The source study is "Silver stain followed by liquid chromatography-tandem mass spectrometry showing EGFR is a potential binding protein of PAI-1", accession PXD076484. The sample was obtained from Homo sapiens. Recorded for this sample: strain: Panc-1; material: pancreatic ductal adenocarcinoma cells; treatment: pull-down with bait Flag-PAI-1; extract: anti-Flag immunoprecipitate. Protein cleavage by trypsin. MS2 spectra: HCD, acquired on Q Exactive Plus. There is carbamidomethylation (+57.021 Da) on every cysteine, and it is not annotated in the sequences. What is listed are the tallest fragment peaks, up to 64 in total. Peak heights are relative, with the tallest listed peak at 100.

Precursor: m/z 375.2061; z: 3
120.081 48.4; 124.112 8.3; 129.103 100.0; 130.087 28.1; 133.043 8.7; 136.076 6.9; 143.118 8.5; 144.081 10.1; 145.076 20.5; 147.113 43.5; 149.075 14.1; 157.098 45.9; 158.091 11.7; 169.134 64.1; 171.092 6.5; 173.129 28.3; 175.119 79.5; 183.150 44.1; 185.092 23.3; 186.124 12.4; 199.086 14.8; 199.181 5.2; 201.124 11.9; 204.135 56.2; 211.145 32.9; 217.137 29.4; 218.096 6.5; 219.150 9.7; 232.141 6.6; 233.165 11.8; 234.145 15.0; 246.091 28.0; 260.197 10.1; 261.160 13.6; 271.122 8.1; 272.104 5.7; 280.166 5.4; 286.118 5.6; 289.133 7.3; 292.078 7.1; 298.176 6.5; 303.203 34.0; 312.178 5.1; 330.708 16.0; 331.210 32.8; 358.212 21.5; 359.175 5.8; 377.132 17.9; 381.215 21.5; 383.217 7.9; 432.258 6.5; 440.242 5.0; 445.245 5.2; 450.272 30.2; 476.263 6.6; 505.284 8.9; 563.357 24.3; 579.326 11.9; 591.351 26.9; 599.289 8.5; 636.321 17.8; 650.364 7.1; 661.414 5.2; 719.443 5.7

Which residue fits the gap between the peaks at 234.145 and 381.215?
Spacing 147.070 -> phenylalanine (F), residue mass 147.068.

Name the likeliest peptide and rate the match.
LMCKPIFSK, 99%

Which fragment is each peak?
{"120.081": "Imm-F", "129.103": "y1-H2O", "130.087": "y1-NH3", "133.043": "Imm-C(cam)", "147.113": "y1", "217.137": "a2", "234.145": "y2", "381.215": "y3", "440.242": "y7++", "591.351": "y5", "719.443": "y6"}
Probable second peptide in the scan: SPLFVGK/2 at m/z 374.22, with b2 185.092, y2 204.135, b3 298.176, y3 303.203, b4 445.245, y4 450.272, y5 563.357